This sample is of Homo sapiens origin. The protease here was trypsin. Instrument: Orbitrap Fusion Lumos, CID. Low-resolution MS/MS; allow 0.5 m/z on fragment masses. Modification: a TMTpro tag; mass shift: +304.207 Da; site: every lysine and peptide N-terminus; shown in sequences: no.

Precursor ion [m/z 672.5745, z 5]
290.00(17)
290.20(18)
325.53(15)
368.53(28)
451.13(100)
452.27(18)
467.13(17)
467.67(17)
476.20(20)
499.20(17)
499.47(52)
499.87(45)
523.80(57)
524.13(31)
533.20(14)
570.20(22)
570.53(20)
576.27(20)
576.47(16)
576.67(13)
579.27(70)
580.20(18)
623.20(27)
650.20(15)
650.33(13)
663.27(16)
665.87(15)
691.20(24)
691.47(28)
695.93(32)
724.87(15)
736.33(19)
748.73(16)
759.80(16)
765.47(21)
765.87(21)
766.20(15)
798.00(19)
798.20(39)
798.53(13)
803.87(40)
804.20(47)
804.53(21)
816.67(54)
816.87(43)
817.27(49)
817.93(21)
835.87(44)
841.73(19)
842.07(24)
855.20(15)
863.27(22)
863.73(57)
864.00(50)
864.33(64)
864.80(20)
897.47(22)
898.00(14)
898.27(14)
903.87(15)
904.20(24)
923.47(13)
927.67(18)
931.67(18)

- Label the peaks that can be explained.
  451.13 is y1, 579.27 is y2, 290.20 is y2^2, 650.20 is y3, 724.87 is y11^2, 816.67 is y13^2, 476.20 is b2, 623.20 is b3, 736.33 is b4, 864.33 is b5, 864.00 is b10^2, 452.27 is y1+i, 580.20 is y2+i

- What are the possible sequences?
  NGFIQSLKDDPSQSANVLGEAQK
P(correct): 99%
Runners-up: none found

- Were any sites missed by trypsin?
  Count: 1. Location: after K8.

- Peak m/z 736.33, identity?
  The m/z 736.33 peak is b4, meaning the first 4 residues (NGFI), charge 1+.

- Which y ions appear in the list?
  y1, y2, y3, y11 and y13.